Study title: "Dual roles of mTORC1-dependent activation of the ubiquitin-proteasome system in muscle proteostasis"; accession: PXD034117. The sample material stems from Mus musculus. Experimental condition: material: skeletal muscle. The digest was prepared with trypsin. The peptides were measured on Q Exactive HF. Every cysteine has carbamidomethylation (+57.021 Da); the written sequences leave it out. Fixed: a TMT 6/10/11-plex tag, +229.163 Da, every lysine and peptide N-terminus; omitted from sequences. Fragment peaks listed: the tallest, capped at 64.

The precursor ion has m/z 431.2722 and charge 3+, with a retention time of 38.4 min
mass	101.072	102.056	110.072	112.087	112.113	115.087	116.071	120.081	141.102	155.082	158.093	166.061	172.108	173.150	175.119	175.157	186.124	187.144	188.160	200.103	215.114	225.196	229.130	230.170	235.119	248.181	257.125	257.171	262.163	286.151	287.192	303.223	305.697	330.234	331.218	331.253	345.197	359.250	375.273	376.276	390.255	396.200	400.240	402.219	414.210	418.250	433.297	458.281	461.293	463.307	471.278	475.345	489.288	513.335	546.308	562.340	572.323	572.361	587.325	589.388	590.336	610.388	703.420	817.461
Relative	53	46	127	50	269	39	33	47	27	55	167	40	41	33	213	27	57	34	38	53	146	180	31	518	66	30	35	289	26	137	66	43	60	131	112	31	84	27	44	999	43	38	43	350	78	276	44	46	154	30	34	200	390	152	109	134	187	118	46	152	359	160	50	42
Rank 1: TSATLNVK
Conf.: very strong
Modified residues: only the fixed ones
Calculated monoisotopic mass: 1290.7913 Da
Backbone bonds with an ion: 7 of 7
Source protein: Obscurin (Obscn, A2AAJ9)
Protein's organism: Mus musculus
Order taken from the database: none
Matched peaks: 376.276 (y1), 475.345 (y2), 589.388 (y3), 331.218 (b1), 418.250 (b2), 489.288 (b3), 590.336 (b4), 703.420 (b5), 817.461 (b6), 359.250 (y1-NH3), 572.361 (y3-NH3), 400.240 (b2-H2O), 471.278 (b3-H2O), 572.323 (b4-H2O), 303.223 (a1), 390.255 (a2), 461.293 (a3), 562.340 (a4), 230.170 (intact tag)